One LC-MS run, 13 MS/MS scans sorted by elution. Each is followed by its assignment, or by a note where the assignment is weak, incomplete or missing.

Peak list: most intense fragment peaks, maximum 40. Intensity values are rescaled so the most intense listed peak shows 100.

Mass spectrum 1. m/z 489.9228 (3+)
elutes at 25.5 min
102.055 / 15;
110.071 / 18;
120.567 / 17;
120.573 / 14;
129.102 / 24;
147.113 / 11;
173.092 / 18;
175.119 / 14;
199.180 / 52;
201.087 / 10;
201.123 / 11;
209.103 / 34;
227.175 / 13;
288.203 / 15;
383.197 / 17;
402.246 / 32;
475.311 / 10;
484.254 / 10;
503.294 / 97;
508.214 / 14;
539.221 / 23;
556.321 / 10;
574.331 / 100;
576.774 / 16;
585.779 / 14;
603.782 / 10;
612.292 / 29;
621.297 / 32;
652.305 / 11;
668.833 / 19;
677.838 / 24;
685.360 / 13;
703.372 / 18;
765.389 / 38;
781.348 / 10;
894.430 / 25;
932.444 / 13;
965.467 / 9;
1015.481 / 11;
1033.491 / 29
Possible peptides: {"LLAHTNDEATNVR[Methyl]": "45%"}
Peak annotations: 102.06 imm. E, 110.07 imm. H, 173.09 internal-AT, 199.18 a2, 201.09 internal-EA, 209.10 internal-AH, 227.18 b2, 288.20 y2, 383.20 b7²⁺, 402.25 y3, 503.29 y4, 556.32 y5-H2O, 574.33 y5, 576.77 y10-H2O²⁺, 585.78 y10²⁺, 612.29 y11-H2O²⁺, 621.30 y11²⁺, 668.83 y12-H2O²⁺, 677.84 y12²⁺, 685.36 y6-H2O, 703.37 y6, 765.39 b7, 894.43 b8, 932.44 y8, 965.47 b9, 1015.48 y9-H2O, 1033.49 y9

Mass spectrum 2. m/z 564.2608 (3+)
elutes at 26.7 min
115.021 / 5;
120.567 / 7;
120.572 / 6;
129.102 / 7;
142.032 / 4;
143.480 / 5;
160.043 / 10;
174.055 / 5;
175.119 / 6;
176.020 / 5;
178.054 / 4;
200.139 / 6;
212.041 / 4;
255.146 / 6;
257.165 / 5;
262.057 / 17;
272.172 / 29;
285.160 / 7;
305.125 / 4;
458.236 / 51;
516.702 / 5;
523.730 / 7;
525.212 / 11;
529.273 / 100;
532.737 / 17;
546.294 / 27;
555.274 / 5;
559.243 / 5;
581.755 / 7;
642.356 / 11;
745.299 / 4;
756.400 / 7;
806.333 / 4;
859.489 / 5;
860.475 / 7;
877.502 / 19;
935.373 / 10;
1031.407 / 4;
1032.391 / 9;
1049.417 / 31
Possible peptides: {"NW[Trp->Kynurenin]KEDEENIAGEPR": "85%"}
Share of listed intensity explained: 61% | Bond coverage: 8 of 13 | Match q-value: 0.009
Peak annotations: 175.12 y1, 255.15 y2-NH3, 272.17 y2, 305.13 b2, 458.24 y4, 516.70 b8-NH3²⁺, 525.21 b8²⁺, 529.27 y5, 581.76 b9²⁺, 642.36 y6, 756.40 y7, 806.33 b6, 935.37 b7, 1031.41 b8-H2O, 1032.39 b8-NH3, 1049.42 b8

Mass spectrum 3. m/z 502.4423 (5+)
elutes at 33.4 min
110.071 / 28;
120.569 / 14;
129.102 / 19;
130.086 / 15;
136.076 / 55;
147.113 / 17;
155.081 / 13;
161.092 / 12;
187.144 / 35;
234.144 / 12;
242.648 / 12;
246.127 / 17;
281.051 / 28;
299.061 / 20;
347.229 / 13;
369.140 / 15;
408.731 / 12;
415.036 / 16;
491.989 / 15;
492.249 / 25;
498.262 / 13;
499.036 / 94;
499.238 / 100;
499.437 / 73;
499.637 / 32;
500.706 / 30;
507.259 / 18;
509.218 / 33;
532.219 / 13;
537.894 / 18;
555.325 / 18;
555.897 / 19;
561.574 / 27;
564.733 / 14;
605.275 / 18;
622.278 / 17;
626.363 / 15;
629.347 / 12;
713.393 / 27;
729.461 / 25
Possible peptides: {"[Delta:H(2)C(2)]-KMEESRDDQHEEAALSAAHLSK": "25%"}
Peak annotations: 110.07 imm. H, 129.10 y1-H2O, 130.09 y1-NH3, 147.11 y1, 234.14 y2, 242.65 y4²⁺, 347.23 y3, 499.04 parent-NH3⁵⁺, 499.24 parent-NH3⁵⁺ isotope, 499.44 parent-NH3⁵⁺ 2nd isotope, 499.64 parent-NH3⁵⁺ 3rd isotope, 500.71 b8-NH3²⁺, 509.22 b8²⁺, 537.89 b13³⁺, 555.33 y5, 561.57 b14³⁺, 564.73 b9-NH3²⁺, 626.36 y6, 713.39 y7

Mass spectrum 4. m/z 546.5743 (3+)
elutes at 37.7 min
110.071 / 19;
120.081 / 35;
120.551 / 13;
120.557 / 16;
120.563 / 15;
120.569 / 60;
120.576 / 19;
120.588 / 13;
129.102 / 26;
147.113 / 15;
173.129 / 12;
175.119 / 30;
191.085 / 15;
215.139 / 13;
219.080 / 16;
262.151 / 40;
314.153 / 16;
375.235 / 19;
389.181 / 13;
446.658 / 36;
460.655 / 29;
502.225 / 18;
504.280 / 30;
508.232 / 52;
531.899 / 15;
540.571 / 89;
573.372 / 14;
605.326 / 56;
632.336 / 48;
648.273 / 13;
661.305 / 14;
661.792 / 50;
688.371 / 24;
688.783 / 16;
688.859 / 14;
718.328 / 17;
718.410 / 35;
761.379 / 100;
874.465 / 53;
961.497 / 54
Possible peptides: {"DSNGEEIHLTLESR with a calcium ion in place of two protons (+37.947 Da) (unlocalised)": "90%"}
Peak annotations: 110.07 imm. H, 175.12 y1, 262.15 y2, 460.66 b8²⁺, 504.28 y4, 508.23 y13³⁺, 540.57 parent-H2O³⁺, 605.33 y5, 661.31 y11²⁺, 688.78 b12²⁺, 718.33 y12²⁺, 718.41 y6

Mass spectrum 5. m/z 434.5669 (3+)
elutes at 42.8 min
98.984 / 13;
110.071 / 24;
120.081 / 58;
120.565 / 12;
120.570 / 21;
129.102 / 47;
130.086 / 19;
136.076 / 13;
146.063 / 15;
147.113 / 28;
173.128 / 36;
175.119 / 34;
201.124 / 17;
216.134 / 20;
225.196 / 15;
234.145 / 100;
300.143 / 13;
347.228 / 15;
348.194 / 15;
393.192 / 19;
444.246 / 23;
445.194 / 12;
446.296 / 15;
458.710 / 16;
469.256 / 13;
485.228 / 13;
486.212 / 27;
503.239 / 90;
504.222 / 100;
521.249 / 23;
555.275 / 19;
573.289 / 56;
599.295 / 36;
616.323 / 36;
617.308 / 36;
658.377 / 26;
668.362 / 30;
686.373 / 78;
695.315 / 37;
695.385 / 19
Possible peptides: none found

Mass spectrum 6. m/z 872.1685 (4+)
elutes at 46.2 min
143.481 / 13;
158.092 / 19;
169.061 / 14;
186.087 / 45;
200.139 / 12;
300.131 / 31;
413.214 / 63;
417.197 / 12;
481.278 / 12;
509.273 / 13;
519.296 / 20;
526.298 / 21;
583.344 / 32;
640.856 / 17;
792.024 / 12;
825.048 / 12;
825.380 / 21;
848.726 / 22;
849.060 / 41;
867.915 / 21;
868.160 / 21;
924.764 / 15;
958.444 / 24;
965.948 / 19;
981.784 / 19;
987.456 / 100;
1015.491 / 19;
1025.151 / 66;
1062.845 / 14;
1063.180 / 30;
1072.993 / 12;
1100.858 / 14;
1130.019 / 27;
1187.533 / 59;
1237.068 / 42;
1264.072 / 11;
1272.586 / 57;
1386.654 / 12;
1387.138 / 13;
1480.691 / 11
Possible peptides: {"NANLISTDIAVDNDVNM[Dioxidation]EEDDKPGPSRPATVR": "85%"}
Share of listed intensity explained: 94% | Bond coverage: 17 of 31 | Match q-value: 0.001
Peak annotations: 158.09 a2, 169.06 b2-NH3, 186.09 b2, 300.13 b3, 413.21 b4, 417.20 internal-ISTD, 509.27 b5-NH3, 519.30 y10²⁺, 526.30 b5, 583.34 y11²⁺, 640.86 y12²⁺, 792.02 y21³⁺, 825.05 y22³⁺, 825.38 y22³⁺ isotope, 848.73 y23³⁺, 849.06 y23³⁺ isotope, 867.92 parent-NH3⁴⁺, 868.16 parent-NH3⁴⁺ isotope, 924.76 y25³⁺, 958.44 y26³⁺, 965.95 y17²⁺, 981.78 b27³⁺, 987.46 y27³⁺, 1015.49 y18²⁺, 1025.15 y28³⁺, 1062.85 y29³⁺, 1063.18 y29³⁺ isotope, 1072.99 y19²⁺, 1100.86 y30³⁺, 1130.02 y20²⁺, 1187.53 y21²⁺, 1237.07 y22²⁺, 1264.07 y23-NH3²⁺, 1272.59 y23²⁺, 1480.69 y27²⁺

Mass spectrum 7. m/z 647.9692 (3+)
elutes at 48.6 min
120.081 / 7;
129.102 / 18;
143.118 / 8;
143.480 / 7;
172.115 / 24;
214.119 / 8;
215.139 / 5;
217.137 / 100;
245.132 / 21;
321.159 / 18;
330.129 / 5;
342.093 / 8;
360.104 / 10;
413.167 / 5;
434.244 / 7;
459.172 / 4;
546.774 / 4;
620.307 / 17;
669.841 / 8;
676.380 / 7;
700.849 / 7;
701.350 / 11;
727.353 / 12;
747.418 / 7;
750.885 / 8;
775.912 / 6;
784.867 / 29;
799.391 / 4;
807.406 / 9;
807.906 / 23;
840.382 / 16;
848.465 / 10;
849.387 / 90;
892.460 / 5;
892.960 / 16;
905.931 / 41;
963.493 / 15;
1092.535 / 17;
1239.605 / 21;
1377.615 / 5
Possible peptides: {"MLEDDVFEDTANKIC[Propionamide]K": "75%"}
Peak annotations: 120.08 imm. F, 129.10 y1-H2O, 217.14 a2, 245.13 b2, 321.16 y2, 330.13 internal-DDV, 342.09 internal-EDD-H2O, 360.10 internal-EDD, 434.24 y3, 459.17 internal-EDDV, 546.77 y9²⁺, 620.31 y10²⁺, 669.84 y11²⁺, 676.38 y5, 727.35 y12²⁺, 747.42 y6, 784.87 y13²⁺, 840.38 y14-H2O²⁺, 848.47 y7, 849.39 y14²⁺, 905.93 y15²⁺, 963.49 y8, 1092.54 y9, 1239.61 y10

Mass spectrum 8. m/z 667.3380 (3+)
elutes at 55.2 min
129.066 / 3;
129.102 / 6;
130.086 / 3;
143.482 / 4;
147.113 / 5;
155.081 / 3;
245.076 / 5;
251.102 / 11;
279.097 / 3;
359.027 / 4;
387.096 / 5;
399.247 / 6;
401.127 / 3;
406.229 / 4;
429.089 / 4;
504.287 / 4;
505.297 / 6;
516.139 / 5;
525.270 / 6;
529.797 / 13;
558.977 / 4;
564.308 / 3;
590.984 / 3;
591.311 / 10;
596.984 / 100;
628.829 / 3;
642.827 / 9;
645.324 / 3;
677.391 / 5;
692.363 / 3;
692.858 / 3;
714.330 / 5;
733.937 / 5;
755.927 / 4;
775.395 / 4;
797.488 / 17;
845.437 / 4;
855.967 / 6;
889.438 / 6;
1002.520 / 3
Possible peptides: {"EC[Carbamidomethyl]DELEEK[Carbamidomethyl]LPNAIAALK": "20%", "EC[Carbamidomethyl]DELEE[Carbamidomethyl]KLPNAIAALK": "10%", "EC[Carbamidomethyl]DELE[Carbamidomethyl]EKLPNAIAALK": "10%"}
The site of the modification is ambiguous.
Peak annotations for the first candidate: 129.10 y1-H2O, 130.09 y1-NH3, 147.11 y1, 387.10 b3-H2O, 399.25 y8²⁺, 516.14 b4-H2O, 677.39 y12²⁺, 733.94 y13²⁺, 797.49 y8, 855.97 y15²⁺

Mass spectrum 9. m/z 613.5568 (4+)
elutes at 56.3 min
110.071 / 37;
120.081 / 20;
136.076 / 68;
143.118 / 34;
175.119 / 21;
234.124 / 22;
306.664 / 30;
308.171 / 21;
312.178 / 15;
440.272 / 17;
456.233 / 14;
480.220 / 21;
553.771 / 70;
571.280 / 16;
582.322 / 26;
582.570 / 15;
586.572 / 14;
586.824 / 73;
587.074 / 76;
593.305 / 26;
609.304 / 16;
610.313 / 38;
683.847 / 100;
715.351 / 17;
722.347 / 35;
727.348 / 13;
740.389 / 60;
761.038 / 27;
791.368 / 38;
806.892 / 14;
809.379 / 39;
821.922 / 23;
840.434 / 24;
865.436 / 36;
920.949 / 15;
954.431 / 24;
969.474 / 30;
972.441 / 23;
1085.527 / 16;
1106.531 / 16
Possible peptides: {"IH[Carbamidomethyl]GDLESYIFLHELDGDKHR": "60%", "IHGD[Carbamidomethyl]LESYIFLHELDGDKHR": "10%"}
The site of the modification is ambiguous.
Peak annotations for the first candidate: 110.07 imm. H, 120.08 imm. F, 136.08 imm. Y, 175.12 y1, 306.66 y5²⁺, 308.17 b2, 312.18 y2, 440.27 y3, 456.23 y11³⁺, 480.22 b4, 553.77 y9²⁺, 593.31 b5, 609.30 parent-NH3⁴⁺, 610.31 y10²⁺, 683.85 y11²⁺, 715.35 y18³⁺, 722.35 b6, 727.35 y6, 740.39 y12²⁺, 791.37 b7-H2O, 809.38 b7, 821.92 y13²⁺, 840.43 y7, 865.44 y14²⁺, 920.95 y15-H2O²⁺, 954.43 b8-H2O, 969.47 y8, 972.44 b8, 1085.53 b9, 1106.53 y9

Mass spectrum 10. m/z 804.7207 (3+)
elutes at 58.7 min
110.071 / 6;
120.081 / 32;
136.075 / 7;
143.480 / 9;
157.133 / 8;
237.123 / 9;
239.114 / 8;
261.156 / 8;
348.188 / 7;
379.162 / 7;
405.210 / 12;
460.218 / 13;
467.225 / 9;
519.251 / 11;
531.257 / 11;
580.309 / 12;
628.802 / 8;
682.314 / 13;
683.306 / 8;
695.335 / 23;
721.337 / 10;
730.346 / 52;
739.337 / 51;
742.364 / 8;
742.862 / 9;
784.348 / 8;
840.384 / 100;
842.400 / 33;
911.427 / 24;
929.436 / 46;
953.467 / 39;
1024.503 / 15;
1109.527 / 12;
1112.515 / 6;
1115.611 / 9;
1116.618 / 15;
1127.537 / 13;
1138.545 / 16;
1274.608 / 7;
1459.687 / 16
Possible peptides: none found

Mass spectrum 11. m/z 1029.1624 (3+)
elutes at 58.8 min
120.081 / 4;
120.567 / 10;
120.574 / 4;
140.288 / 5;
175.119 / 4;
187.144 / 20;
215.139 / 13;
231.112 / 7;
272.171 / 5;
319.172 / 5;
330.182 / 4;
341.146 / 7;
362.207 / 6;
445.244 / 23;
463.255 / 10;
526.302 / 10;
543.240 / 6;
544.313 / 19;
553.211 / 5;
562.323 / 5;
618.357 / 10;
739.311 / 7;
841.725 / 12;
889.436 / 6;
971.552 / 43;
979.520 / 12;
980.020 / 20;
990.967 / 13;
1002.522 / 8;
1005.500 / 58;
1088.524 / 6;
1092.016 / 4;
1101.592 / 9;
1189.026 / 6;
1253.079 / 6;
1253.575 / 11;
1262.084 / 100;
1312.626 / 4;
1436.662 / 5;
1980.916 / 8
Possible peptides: {"TIFTVPQDTTPGATSNDLHHLVSVMC[Carbamidomethyl]DK isolated at M+1": "90%"}
Share of listed intensity explained: 54% | Bond coverage: 9 of 27 | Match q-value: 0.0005
Peak annotations: 120.08 imm. F, 187.14 a2, 215.14 b2, 341.15 internal-PQD, 362.21 b3, 445.24 b4-H2O, 463.26 b4, 543.24 internal-PQDTT, 544.31 b5-H2O, 553.21 y4, 562.32 b5, 739.31 y6, 990.97 y18²⁺, 1088.52 y9, 1092.02 y20²⁺, 1253.08 y23-H2O²⁺, 1253.58 y23-NH3²⁺, 1262.08 y23²⁺, 1436.66 y12-NH3, 1980.92 y18

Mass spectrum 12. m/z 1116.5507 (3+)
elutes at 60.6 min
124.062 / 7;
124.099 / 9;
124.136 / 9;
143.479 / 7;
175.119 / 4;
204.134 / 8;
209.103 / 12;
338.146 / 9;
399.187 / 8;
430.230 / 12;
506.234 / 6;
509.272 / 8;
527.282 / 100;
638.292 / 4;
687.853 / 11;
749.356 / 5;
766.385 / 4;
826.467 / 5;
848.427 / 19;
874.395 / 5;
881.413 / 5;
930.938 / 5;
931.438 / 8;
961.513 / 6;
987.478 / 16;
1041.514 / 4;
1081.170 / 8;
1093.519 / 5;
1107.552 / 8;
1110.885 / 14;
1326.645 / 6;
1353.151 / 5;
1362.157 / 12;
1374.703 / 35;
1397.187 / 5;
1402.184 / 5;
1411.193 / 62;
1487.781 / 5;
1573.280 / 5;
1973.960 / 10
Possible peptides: {"AHESVNKDFGQIFNC[Carbamidomethyl]LLPDAH[Carbamidomethyl]ASLVPPEGK": "35%"}
Peak annotations: 204.13 y2, 209.10 b2, 338.15 b3, 430.23 y4, 506.23 b5-H2O, 509.27 y5-H2O, 527.28 y5, 638.29 b6, 687.85 y13²⁺, 749.36 b7-NH3, 766.39 b7, 826.47 y8, 874.40 b15²⁺, 881.41 b8, 930.94 b16²⁺, 931.44 b16²⁺ isotope, 987.48 b17²⁺, 1093.52 b19²⁺, 1110.89 parent-NH3³⁺, 1326.65 b12, 1353.15 b24-NH3²⁺, 1374.70 y13, 1402.18 b25-H2O²⁺, 1411.19 b25²⁺, 1487.78 y14, 1973.96 b17

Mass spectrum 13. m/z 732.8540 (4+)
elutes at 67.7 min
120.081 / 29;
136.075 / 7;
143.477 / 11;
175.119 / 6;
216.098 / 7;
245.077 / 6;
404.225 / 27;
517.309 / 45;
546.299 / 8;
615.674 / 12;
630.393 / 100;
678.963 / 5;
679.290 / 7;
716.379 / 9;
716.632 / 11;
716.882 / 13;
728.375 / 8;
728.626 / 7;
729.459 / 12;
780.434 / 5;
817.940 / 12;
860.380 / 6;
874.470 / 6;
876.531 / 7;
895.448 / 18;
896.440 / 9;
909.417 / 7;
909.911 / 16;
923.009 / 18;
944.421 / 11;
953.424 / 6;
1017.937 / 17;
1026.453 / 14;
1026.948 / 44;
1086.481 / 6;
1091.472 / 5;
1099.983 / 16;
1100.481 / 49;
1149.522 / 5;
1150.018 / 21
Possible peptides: {"N[Deamidated]ESGEDHSVDVELVHAVSM[Oxidation]FVILTQR": "85%"}
Share of listed intensity explained: 68% | Bond coverage: 10 of 25 | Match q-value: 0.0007
Peak annotations: 120.08 imm. F, 175.12 y1, 245.08 b2, 404.23 y3, 517.31 y4, 630.39 y5, 729.46 y6, 860.38 b16²⁺, 876.53 y7, 895.45 y24³⁺, 909.91 b17²⁺, 944.42 b18-H2O²⁺, 953.42 b18²⁺, 1017.94 b19-H2O²⁺, 1026.95 b19²⁺, 1091.47 b20-H2O²⁺, 1100.48 b20²⁺, 1150.02 b21²⁺

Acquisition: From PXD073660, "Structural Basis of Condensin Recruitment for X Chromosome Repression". Biological source: Caenorhabditis elegans. Recombinant proteins cross-linked with 0.5 mM BS3, cross-linked bands excised from SDS-PAGE, in-gel trypsin digest; Vanquish Neo with 50 cm µPAC Neo column, 60 min gradient; Orbitrap Ascend DDA, stepped HCD. Sample details: treatment: BS3 cross-linking; dose: 0.5 mM BS3; extract: in-gel trypsin digest of cross-linked bands. The proteins were cleaved with trypsin. Mass spectrometer used: Orbitrap Ascend.